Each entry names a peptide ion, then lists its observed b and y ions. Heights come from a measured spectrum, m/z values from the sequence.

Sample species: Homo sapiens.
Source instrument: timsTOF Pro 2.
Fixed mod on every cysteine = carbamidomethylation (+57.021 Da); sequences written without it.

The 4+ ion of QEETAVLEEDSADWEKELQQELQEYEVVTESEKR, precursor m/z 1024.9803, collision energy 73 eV
<pre>
947.52: 100 (y(8))
519.29: 52 (y(4))
648.33: 46 (y(5))
1398.17: 41 (y(22)++)
258.11: 40 (b(2))
749.38: 40 (y(6))
1663.76: 39 (y(27)++)
1054.53: 39 (y(17)++)
1144.50: 37 (b(10))
1076.56: 37 (y(9))
432.26: 33 (y(3))
1029.47: 32 (b(9))
848.45: 31 (y(7))
488.20: 30 (b(4))
1477.21: 29 (y(24)++)
303.21: 28 (y(2))
1575.70: 27 (b(26)++)
1496.72: 25 (y(12))
559.24: 25 (b(5))
1119.05: 24 (y(18)++)
658.30: 22 (b(6))
1239.62: 20 (y(10))
748.86: 18 (y(12)++)
771.39: 18 (b(7))
1994.97: 16 (y(16))
1247.62: 14 (y(20)++)
1340.66: 12 (y(21)++)
1433.69: 8 (y(23)++)
1368.66: 6 (y(11))
</pre>

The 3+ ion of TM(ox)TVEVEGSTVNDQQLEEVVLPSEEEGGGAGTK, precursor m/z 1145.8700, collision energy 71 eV
<pre>
1118.50: 100 (y(12))
1231.58: 82 (y(13))
578.25: 73 (b(5))
547.28: 44 (y(7))
677.32: 37 (b(6))
805.37: 35 (y(9))
490.26: 33 (y(6))
559.75: 33 (y(12)++)
433.24: 28 (y(5))
350.14: 28 (b(3))
1330.65: 28 (y(14))
844.40: 27 (y(17)++)
616.29: 27 (y(13)++)
806.36: 26 (b(7))
1429.68: 26 (y(28)++)
249.09: 23 (b(2))
376.22: 22 (y(4))
449.21: 22 (b(4))
950.41: 20 (b(9))
305.18: 20 (y(3))
964.98: 19 (y(19)++)
1287.11: 19 (y(25)++)
1021.44: 16 (y(11))
863.38: 15 (b(8))
1315.62: 15 (y(26)++)
1800.89: 15 (y(18))
779.88: 14 (y(16)++)
1051.46: 14 (b(10))
934.41: 13 (y(10))
1429.72: 13 (y(15))
1635.72: 12 (b(15))
1150.53: 11 (b(11))
676.33: 10 (y(8))
1507.66: 9 (b(14))
1558.76: 9 (y(16))
1877.84: 9 (b(17))
1264.57: 8 (b(12))
1928.94: 7 (y(19))
1543.74: 5 (y(30)++)
248.16: 3 (y(2))
1748.80: 3 (b(16))
</pre>

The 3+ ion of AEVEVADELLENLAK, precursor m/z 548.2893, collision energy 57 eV
<pre>
300.16: 100 (b(3))
201.09: 91 (b(2))
429.20: 80 (b(4))
445.28: 80 (y(4))
344.21: 77 (y(6)++)
558.30: 77 (y(10)++)
843.37: 77 (b(8))
574.32: 76 (y(5))
800.49: 71 (y(7))
331.23: 65 (y(3))
465.27: 63 (y(8)++)
714.33: 61 (b(7))
687.40: 26 (y(6))
</pre>

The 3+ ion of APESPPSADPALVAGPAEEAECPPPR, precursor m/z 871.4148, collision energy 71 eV
<pre>
626.78: 100 (y(11)++)
466.28: 80 (y(4))
1133.55: 76 (b(12))
852.37: 72 (b(9))
955.43: 69 (y(8))
1155.51: 62 (y(10))
1020.46: 56 (b(11))
1084.47: 55 (y(9))
1479.69: 54 (y(14))
1380.62: 45 (y(13))
1252.56: 36 (y(11))
626.31: 33 (y(5))
1360.67: 28 (b(15))
737.35: 27 (b(8))
1309.58: 22 (y(12))
</pre>

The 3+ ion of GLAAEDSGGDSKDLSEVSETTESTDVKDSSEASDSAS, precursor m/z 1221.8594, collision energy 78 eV
<pre>
313.19: 100 (b(4))
743.31: 100 (y(15)++)
766.84: 96 (b(16)++)
644.29: 94 (b(7))
816.37: 93 (b(17)++)
1016.92: 89 (y(20)++)
1089.98: 88 (b(22)++)
1816.76: 87 (y(18))
379.15: 86 (y(4))
1532.67: 85 (b(16))
242.15: 82 (b(3))
1083.44: 82 (y(11))
466.18: 78 (y(5))
1133.50: 74 (b(23)++)
1700.73: 74 (b(34)++)
701.31: 73 (b(8))
264.12: 71 (y(3))
974.93: 71 (b(20)++)
1485.62: 69 (y(15))
758.33: 68 (b(9))
1291.07: 67 (b(26)++)
873.36: 66 (b(10))
1744.25: 65 (b(35)++)
840.32: 64 (y(9))
924.41: 64 (b(19)++)
1614.66: 62 (y(16))
1611.67: 61 (y(32)++)
908.88: 60 (y(18)++)
702.32: 58 (b(15)++)
1676.20: 57 (y(33)++)
1398.59: 56 (y(14))
1174.49: 55 (y(23)++)
753.29: 53 (y(8))
1554.16: 52 (y(31)++)
1718.77: 52 (b(18))
537.22: 51 (y(6))
666.26: 51 (y(7))
1510.64: 50 (y(30)++)
1564.18: 50 (b(31)++)
1025.46: 49 (b(21)++)
859.89: 48 (b(18)++)
960.39: 48 (b(11))
1412.63: 47 (b(28)++)
658.80: 46 (b(14)++)
955.35: 46 (y(10))
858.36: 45 (y(17)++)
1241.53: 44 (b(25)++)
1643.22: 41 (b(33)++)
1456.14: 40 (b(29)++)
442.23: 39 (b(5))
1066.45: 39 (y(21)++)
1499.66: 37 (b(30)++)
1599.70: 37 (b(32)++)
542.23: 36 (y(11)++)
1355.11: 35 (b(27)++)
1182.51: 34 (y(12))
1184.02: 33 (b(24)++)
1715.71: 29 (y(17))
1088.49: 28 (b(12))
557.26: 26 (b(6))
1316.60: 21 (b(14))
1631.74: 18 (b(17))
1403.63: 13 (b(15))
1711.71: 12 (y(34)++)
973.40: 10 (y(19)++)
1203.51: 9 (b(13))
1847.81: 9 (b(19))
</pre>

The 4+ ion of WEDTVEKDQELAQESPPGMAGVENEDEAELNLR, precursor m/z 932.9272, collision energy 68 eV
<pre>
1444.66: 100 (b(12))
786.86: 95 (b(13)++)
515.33: 92 (y(4))
630.77: 90 (b(10)++)
1788.79: 89 (b(15))
1260.54: 82 (b(10))
631.27: 80 (b(5))
873.90: 75 (y(16)++)
851.38: 74 (b(14)++)
959.48: 74 (y(8))
644.37: 73 (y(5))
1202.56: 71 (y(10))
970.95: 70 (y(18)++)
316.13: 63 (b(2))
532.20: 61 (b(4))
922.43: 61 (y(17)++)
1199.55: 61 (b(22)++)
687.31: 60 (b(11)++)
1572.72: 60 (b(13))
715.41: 59 (y(6))
1264.07: 57 (b(23)++)
402.25: 56 (y(3))
845.39: 56 (y(15)++)
744.35: 55 (y(13)++)
888.41: 51 (b(7))
1020.46: 49 (b(18)++)
1771.81: 49 (y(32)++)
288.20: 48 (y(2))
760.31: 48 (b(6))
1003.44: 46 (b(8))
1088.52: 46 (y(9))
894.90: 45 (b(15)++)
1085.98: 45 (b(19)++)
1131.50: 45 (b(9))
1701.76: 44 (b(14))
431.16: 42 (b(3))
1331.61: 40 (y(11))
566.25: 39 (b(9)++)
1558.73: 39 (y(14))
1150.01: 38 (b(21)++)
1487.70: 34 (y(13))
844.45: 33 (y(7))
1430.68: 30 (y(12))
1373.62: 23 (b(11))
1885.84: 22 (b(16))
1843.85: 12 (y(17))
943.43: 10 (b(16)++)
</pre>

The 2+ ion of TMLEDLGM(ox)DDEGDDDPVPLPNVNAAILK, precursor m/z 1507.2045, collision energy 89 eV
<pre>
1052.65: 100 (y(10))
444.32: 99 (y(4))
1438.53: 95 (b(13))
939.56: 92 (y(9))
233.10: 90 (b(2))
475.22: 88 (b(4))
629.40: 86 (y(6))
703.33: 86 (b(6))
590.25: 85 (b(5))
1553.56: 81 (b(14))
842.51: 73 (y(8))
1149.70: 68 (y(11))
760.35: 65 (b(7))
907.39: 65 (b(8))
1022.42: 63 (b(9))
1460.85: 62 (y(14))
728.47: 59 (y(7))
515.36: 55 (y(5))
1668.59: 44 (b(15))
1876.97: 41 (y(18))
1864.71: 36 (b(17))
1266.49: 31 (b(11))
1747.92: 18 (y(17))
</pre>